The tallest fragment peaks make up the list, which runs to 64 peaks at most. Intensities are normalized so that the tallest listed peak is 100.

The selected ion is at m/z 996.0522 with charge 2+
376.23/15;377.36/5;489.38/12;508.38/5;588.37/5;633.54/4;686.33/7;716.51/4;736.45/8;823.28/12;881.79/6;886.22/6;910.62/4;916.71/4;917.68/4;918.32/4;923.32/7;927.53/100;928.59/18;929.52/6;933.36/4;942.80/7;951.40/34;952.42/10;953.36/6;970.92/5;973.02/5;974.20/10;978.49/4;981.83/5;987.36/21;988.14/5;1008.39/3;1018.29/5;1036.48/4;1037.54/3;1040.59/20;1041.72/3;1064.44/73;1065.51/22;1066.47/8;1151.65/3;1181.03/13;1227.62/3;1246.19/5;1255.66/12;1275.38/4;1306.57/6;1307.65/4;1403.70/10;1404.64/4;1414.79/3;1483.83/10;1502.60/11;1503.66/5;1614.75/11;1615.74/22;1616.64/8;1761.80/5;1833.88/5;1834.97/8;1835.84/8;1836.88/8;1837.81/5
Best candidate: [+229.1629]-FMC[+125.0477]SQLPNQVLK[+229.1629]
Chance of being right: 99%
Could also be: none
Mods: a TMT 6/10/11-plex tag on the N-terminus, N-ethylmaleimide on C3 and a TMT 6/10/11-plex tag on K12; Molecular formula: C84[13C]8H149N19[15N]2O23S2; Theoretical neutral mass: 1990.0786 Da; Protein's organism: Mus musculus; Observed mass: 1990.090 Da
Identified fragments: y1 (376.23), y1 iso1 (377.36), y2 (489.38), y3 (588.37), y4 (716.51), b4 (823.28), a5 (923.32), y6 (927.53), y6 iso1 (928.59), b5-H2O (933.36), b5 (951.40), b5 iso1 (952.42), a6 (1036.48), y7 (1040.59), y7 iso1 (1041.72), b6 (1064.44), b6 iso1 (1065.51), y8-NH3 (1151.65), y9 (1255.66), b9 (1403.70), b9 iso1 (1404.64), y10 (1483.83), b10 (1502.60), b10 iso1 (1503.66), y11 (1614.75), b11 (1615.74), b11 iso1 (1616.64)

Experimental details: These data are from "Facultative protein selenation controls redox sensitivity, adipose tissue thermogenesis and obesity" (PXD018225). The material is from Mus musculus. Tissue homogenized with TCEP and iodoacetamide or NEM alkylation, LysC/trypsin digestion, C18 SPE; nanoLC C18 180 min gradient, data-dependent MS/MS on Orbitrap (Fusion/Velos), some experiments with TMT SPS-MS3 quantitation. The digest was prepared with trypsin. Spectra were recorded on LTQ Orbitrap Velos using CID fragmentation. Fragment tolerance: 0.5 m/z.